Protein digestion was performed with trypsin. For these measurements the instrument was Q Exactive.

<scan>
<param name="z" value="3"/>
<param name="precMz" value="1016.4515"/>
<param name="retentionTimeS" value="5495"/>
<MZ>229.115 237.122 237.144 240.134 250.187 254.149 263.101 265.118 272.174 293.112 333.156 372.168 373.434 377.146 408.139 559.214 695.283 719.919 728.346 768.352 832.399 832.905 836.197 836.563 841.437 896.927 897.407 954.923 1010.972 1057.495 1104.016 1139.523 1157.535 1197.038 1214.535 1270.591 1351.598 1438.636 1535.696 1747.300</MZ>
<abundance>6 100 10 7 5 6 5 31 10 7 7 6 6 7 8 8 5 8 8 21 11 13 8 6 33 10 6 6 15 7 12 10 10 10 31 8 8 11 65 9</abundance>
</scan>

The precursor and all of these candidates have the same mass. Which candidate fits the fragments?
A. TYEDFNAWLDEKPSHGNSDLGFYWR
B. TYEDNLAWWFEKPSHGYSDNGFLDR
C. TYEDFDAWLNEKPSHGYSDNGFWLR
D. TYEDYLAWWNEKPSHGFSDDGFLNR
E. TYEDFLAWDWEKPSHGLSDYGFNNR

Answer: A
Matched ions (b and y): 13 for A, 1 for B, 8 for C, 2 for D and 2 for E.

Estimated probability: 99%
Assigned peaks:
internal LD	229.12
a2	237.12
internal DF	263.10
b2	265.12
internal YE	293.11
internal FNA	333.16
internal NAW	372.17
internal DFN	377.15
internal YED	408.14
y5	728.35
y13(2+)	768.35
y14(2+)	832.40
y14(2+) 13C	832.91
y6	841.44
y15(2+)	896.93
y17(2+)	1010.97
y18(2+)	1104.02
y19(2+)	1139.52
y9	1157.54
y11	1351.60
y12	1438.64
y13	1535.70